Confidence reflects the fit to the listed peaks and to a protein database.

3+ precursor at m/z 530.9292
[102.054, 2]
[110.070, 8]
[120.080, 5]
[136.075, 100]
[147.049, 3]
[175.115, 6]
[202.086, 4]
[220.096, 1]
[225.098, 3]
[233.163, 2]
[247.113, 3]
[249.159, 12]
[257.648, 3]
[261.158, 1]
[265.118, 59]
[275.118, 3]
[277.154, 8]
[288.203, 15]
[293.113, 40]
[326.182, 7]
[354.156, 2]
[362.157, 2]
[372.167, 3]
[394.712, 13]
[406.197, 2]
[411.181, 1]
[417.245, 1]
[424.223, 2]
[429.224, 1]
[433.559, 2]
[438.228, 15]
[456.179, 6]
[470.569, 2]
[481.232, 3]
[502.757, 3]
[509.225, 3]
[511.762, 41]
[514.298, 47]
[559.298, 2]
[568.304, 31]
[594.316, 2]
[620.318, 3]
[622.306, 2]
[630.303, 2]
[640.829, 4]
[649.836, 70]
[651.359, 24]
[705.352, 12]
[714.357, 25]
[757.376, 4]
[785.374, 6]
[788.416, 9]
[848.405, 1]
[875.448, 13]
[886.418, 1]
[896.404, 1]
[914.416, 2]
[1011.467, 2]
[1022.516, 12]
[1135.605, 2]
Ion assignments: y2 +LR 288.203, y3 +E 417.245, y4 +P 514.298, y5 +H 651.359, y5++ 326.182, y6 +H 788.416, y6++ 394.712, y7 +S 875.448, y7++ 438.228, y8 +F 1022.516, y8++ 511.762, y9 +L 1135.605, y9++ 568.304, y10++ +Y 649.836, y10+++ 433.559, y11++ +E 714.357, b2 +YE 293.113, b3 +Y 456.179, y7-H2O++ 429.224, y8-H2O++ 502.757, y9-H2O++ 559.298, y10-H2O++ 640.829, y11-H2O++ 705.352, a2 265.118, int(SH) 225.098, int(LF-CO) 233.163, int(YL-CO) 249.159, int(LF) 261.158, int(YL) 277.154, int(FSH-H2O) 354.156, int(SHH) 362.157, int(FSH) 372.167, int(EYL) 406.197, int(YLF) 424.223, int(FSHH) 509.225, Imm-E 102.054, Imm-H 110.070, Imm-F 120.080, Imm-Y 136.075
Putative peptide: YEYLFSHHPELR - very strong, 99%
Modified residues: none | Molecular formula: C75H103N19O20 | Precursor mass error: +1.9 ppm | Intensity explained: 92%

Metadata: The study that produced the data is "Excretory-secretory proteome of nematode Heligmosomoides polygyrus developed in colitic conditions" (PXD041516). Taxon: Heligmosomoides polygyrus bakeri. Sample conditions: material: excretory-secretory products; time: L4 stage (6 days post infection). Proteolytic enzyme: trypsin. Acquired on LTQ Orbitrap Elite.